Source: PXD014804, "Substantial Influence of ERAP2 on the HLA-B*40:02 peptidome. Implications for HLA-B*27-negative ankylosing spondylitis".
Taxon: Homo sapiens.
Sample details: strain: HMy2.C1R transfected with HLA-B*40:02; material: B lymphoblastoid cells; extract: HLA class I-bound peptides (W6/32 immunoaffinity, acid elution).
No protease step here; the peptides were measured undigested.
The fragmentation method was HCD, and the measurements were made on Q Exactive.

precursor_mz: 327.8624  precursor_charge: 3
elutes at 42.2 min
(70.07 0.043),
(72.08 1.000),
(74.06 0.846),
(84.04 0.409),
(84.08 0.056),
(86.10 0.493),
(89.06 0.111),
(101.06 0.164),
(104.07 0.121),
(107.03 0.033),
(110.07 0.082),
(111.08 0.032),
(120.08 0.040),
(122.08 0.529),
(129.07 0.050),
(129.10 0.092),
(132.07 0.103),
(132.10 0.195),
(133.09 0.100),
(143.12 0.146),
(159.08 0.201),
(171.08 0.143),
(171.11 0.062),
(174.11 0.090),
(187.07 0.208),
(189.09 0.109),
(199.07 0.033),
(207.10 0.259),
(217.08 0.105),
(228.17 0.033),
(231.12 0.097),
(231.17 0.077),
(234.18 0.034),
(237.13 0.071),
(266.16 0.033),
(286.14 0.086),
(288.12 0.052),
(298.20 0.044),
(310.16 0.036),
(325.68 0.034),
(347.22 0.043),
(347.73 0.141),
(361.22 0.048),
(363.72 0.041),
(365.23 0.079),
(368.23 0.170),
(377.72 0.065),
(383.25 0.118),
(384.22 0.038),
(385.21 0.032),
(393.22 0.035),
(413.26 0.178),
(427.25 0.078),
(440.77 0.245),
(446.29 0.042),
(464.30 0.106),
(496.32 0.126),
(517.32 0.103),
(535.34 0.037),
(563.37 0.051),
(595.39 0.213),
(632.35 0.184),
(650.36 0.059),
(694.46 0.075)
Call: TDAVVKHVL (confidence 0.99)
Modifications: none; Molecular formula: C44H76N12O13; Intensity explained: 60%; Bond coverage: 8 of 8; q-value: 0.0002; From protein: Coatomer subunit alpha (COPA, P53621); Order not shown by the fragments: none
What each peak is:
| m/z | ion |
|---|---|
| 72.08 | Imm-V |
| 74.06 | a_1 |
| 86.10 | Imm-L/I |
| 440.77 | y_8(2+) |
| 595.39 | y_5 |
| 187.07 | int DA |
| 159.08 | int DA-CO |
| 132.10 | y_1 |
| 368.23 | y_3 |
| 143.12 | int AV-CO |
| 347.73 | y_6(2+) |
| 496.32 | y_4 |
| 383.25 | y_7(2+) |
| 189.09 | a_2 |
| 464.30 | int VVKH |
| 217.08 | b_2 |
| 286.14 | int DAV |
| 110.07 | Imm-H |
| 365.23 | int VKH |
| 231.17 | y_2 |
| 694.46 | y_6 |
| 237.13 | int HV |
| 171.11 | int AV |
| 84.08 | Imm-K-NH3 |
| 288.12 | b_3 |
| 298.20 | y_5(2+) |
| 228.17 | int VK |
| 199.07 | b_2-H2O |
| 266.16 | int KH |
| 385.21 | int DAVV |